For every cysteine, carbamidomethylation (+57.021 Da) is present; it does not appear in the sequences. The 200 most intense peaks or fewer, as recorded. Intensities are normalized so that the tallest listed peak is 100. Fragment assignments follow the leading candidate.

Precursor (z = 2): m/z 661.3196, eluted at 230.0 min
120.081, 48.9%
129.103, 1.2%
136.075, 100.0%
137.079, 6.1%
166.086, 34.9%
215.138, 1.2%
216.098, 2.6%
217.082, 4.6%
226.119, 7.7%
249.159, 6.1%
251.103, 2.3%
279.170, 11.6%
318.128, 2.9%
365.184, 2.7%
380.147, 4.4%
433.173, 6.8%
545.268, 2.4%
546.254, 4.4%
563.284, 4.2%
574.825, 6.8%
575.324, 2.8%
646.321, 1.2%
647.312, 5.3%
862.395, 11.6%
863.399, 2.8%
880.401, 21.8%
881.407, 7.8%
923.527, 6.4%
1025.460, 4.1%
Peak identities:
ion	m/z
immonium F	120.08
immonium Y	136.08
immonium Y isotope	137.08
y1	166.09
internal LT	215.14
b2	216.10
internal TD	217.08
y2	279.17
internal TTD	318.13
internal TDY	380.15
b4-NH3	433.17
b5-H2O	545.27
b5-NH3	546.25
b5	563.28
b6-H2O	646.32
b8-H2O	862.40
b8-H2O isotope	863.40
b8	880.40
b8 isotope	881.41
b9-H2O	1025.46
Ranked matches:
#1 QSSFLTTDYIF, probability 99%
Calculated monoisotopic mass: 1320.6238 Da | Matched intensity: 87% | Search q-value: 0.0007 | Protein match: Glyceraldehyde-3-phosphate dehydrogenase (PP_3443, Q88HB7) | Taxon: Pseudomonas putida | Neutral mass: 1320.625 Da | Order taken from the database: Q1-S2, S3-L5, T6-D8

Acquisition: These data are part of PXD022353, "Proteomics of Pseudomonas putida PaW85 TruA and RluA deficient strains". Sampled organism(s): Pseudomonas putida KT2440. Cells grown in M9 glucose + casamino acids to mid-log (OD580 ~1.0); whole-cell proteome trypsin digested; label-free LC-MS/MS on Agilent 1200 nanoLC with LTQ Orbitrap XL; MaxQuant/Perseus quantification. For digestion, trypsin was used. These spectra were measured on LTQ Orbitrap XL.